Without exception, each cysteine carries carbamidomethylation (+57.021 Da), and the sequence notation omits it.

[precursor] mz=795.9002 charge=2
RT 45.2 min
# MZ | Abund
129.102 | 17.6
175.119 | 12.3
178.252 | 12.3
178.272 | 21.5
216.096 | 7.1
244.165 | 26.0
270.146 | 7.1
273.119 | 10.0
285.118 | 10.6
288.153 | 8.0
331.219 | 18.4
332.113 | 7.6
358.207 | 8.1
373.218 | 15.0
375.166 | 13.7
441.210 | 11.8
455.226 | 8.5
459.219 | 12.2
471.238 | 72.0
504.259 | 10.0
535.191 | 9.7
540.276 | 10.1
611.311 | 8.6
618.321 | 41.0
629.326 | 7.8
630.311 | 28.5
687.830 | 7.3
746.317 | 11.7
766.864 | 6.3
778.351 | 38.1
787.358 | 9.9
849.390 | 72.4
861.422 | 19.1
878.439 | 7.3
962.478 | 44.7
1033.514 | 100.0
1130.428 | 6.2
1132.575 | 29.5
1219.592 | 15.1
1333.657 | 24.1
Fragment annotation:
* 244.165 = y2 +PK
* 358.207 = y3 +N
* 618.321 = y5 +PY
* 778.351 = y6 +C
* 849.390 = y7 +A
* 962.478 = y8 +I
* 1033.514 = y9 +A
* 1132.575 = y10 +V
* 1219.592 = y11 +S
* 1333.657 = y13 +GG
* 459.219 = b6
* 629.326 = b8 +VA
* 630.311 = y12-17^2
* 441.210 = b6-18
* 540.276 = b7-18
* 611.311 = b8-18
* 129.102 = a2
* 216.096 = TGG internal
* 375.166 = PYN internal
Suggested sequence: GVTGGSVAIACPYNPK
Confidence: 0.99
Could also be: none close
Precursor error: -0.8 ppm
Matched intensity: 64%
Cleavages seen: 10 of 15
Protein's organism: Mus musculus
Precursor neutral mass: 1589.786 Da
Residues whose order the peaks leave open: G1-T3, P12-Y13, P15-K16

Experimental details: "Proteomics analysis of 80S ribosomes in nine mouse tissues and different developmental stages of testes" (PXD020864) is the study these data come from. The material is from Mus musculus. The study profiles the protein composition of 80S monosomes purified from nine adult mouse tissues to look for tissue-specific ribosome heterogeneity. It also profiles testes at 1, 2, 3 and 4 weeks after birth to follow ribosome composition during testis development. Sample conditions: material: liver; time: adult; extract: 80S ribosome (monosome) proteins. The enzyme used for digestion was trypsin. These are HCD spectra acquired on Orbitrap Fusion Lumos.